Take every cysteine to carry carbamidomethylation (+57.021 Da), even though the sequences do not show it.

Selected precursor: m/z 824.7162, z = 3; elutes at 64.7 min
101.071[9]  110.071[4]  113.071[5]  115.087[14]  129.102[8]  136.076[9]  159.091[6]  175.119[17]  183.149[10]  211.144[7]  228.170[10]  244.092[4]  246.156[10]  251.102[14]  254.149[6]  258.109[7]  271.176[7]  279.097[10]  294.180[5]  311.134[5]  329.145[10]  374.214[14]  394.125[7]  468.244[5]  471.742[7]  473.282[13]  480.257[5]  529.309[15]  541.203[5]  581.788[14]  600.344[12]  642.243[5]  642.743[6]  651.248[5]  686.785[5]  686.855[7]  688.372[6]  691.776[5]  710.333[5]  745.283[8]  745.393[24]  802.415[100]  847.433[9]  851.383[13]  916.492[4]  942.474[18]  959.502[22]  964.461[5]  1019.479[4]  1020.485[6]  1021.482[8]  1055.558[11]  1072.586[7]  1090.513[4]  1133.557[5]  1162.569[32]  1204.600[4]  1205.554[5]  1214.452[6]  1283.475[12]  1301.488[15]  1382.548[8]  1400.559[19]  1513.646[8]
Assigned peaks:
- Imm-Q, 101.07
- Imm-H, 110.07
- Imm-Y, 136.08
- y1, 175.12
- y2, 246.16
- a2, 251.10
- GEA internal, 258.11
- LR(cit) internal, 271.18
- b2, 279.10
- y3, 374.21
- b3, 394.13
- y9-NH3++, 471.74
- y4, 473.28
- y9++, 480.26
- b12-H2O++, 642.24
- b12-H2O++ 13C, 642.74
- b12++, 651.25
- y6, 688.37
- b13-H2O++, 691.78
- b6, 745.28
- y7, 745.39
- y8, 802.42
- y9-NH3, 942.47
- y9, 959.50
- y10-NH3, 1055.56
- y10, 1072.59
- b11, 1214.45
- b12-H2O, 1283.48
- b12, 1301.49
- b13-H2O, 1382.55
- b13, 1400.56
- b14, 1513.65
Leading candidate: DYDVDHPGEADSVLR(cit)GGSQVQAR
Probability: 0.99
Bonds covered: 14 of 22
Protein: SURP and G-patch domain-containing protein 2 (SUGP2, Q8IX01)
Residues: 190-212
Taxon: Homo sapiens
Neutral mass: 2471.127 Da
Residues whose order the peaks leave open: D1-Y2, V4-H6, P7-D11, S18-Q19

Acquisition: Sample species: Homo sapiens. Conditions of this sample: method: strong cation exchange fractionation; extract: strong cation exchange peptide fraction; fraction: SCX fraction 3. Digestion of the proteins employed trypsin. Precursor fragmentation: HCD.